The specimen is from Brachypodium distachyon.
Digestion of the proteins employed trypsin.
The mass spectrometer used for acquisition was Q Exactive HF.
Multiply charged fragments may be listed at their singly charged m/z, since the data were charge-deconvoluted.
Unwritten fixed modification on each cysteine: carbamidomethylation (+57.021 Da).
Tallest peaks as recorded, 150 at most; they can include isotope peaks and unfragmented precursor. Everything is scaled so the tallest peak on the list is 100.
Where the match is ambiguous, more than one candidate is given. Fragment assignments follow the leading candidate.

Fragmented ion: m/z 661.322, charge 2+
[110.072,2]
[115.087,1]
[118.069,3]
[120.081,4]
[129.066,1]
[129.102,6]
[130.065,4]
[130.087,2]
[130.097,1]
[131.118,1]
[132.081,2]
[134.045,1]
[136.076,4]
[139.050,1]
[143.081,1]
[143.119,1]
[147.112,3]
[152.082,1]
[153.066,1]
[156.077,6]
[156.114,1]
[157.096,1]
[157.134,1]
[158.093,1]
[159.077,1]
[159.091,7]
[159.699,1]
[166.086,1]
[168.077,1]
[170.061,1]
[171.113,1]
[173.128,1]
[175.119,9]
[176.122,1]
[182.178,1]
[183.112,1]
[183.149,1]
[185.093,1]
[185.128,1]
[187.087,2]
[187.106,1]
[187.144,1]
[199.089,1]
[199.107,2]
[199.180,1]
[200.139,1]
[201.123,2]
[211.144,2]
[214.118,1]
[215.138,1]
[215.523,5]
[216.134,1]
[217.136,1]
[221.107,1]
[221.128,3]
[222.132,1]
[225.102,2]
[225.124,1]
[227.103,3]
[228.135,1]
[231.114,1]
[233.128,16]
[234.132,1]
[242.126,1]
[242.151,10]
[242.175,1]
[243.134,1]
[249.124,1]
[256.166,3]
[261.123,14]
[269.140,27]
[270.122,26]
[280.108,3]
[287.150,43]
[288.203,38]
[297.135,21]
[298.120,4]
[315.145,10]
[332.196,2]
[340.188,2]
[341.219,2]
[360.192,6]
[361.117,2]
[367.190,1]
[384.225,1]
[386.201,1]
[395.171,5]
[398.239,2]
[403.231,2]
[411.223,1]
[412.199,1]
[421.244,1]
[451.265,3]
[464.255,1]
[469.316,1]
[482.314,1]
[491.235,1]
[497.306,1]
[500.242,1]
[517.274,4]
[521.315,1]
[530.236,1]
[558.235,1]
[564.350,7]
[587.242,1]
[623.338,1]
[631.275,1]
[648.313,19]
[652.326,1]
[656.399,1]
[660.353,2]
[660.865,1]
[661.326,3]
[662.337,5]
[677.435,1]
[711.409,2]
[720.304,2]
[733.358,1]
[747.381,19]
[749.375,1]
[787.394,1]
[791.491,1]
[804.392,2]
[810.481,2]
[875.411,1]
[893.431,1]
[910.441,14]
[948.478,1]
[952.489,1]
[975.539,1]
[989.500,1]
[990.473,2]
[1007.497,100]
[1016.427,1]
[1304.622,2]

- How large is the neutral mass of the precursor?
  Applying (m/z − 1.00728) × 2 yields 1320.629 Da.

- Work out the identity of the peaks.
  immonium Y: 136.076
y_1-NH3: 158.093
immonium W: 159.091
y_1: 175.119
y_1 isotope: 176.122
VM internal: 231.114
PY-CO internal: 233.128
PY-CO internal isotope: 234.132
PY internal: 261.123
a_2: 287.150
y_2: 288.203
b_2-H2O: 297.135
b_2-NH3: 298.120
b_2: 315.145
PYV internal: 360.192
MND internal: 361.117
y_3-NH3: 386.201
b_3-NH3: 395.171
y_3: 403.231
b_3: 412.199
PYVM internal: 491.235
y_4-NH3: 500.242
y_4: 517.274
b_4-NH3: 558.235
y_5: 648.313
prec++: 661.326
PYVMND internal: 720.304
y_6: 747.381
y_7: 910.441
y_8-NH3: 990.473
y_8: 1007.497
b_8-H2O: 1016.427

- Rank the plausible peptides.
  QWPYVMNDLR, probability 99%